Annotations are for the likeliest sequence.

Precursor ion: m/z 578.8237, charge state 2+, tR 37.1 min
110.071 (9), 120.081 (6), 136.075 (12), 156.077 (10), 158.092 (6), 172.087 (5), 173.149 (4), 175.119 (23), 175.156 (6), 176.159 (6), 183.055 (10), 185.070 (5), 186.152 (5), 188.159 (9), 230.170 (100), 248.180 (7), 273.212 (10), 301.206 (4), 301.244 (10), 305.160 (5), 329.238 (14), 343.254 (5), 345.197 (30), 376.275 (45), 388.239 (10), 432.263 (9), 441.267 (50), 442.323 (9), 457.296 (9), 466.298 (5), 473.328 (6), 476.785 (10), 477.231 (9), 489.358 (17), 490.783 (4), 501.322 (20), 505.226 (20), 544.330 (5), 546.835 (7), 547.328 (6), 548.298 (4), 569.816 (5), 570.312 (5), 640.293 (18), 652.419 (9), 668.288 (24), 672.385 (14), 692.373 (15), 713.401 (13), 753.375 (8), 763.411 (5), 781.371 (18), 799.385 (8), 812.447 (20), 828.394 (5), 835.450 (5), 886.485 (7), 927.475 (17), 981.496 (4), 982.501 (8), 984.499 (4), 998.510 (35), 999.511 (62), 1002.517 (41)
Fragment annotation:
175.119 y1 +R
828.394 y6
329.238 b1 +(+229.16)-V
457.296 b2 +Q
544.330 b3 +S
672.385 b4 +Q
835.450 b5 +Y
158.092 y1-NH3
305.160 y2-NH3
301.244 a1
569.816 parent-H2O++
570.312 parent-NH3++
120.081 F immonium
136.075 Y immonium
230.170 cleaved tag
Suggested sequence: (+229.16)-VQSQYFR
Confidence in the match: 0.90
Calculated mass: 1155.6239 Da | Mass error: +7.7 ppm | Bonds covered: 6 of 6 | Neutral mass: 1155.633 Da | Residues the ladder does not order: none

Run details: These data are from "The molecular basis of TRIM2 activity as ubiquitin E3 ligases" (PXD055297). The study's record names Homo sapiens and Mus musculus. The sample: method: TMT isobaric labelling, high pH reversed-phase fractionation, nanoLC-MS/MS DDA; fraction: fraction 11. The digestion used trypsin. Fragmentation used: HCD.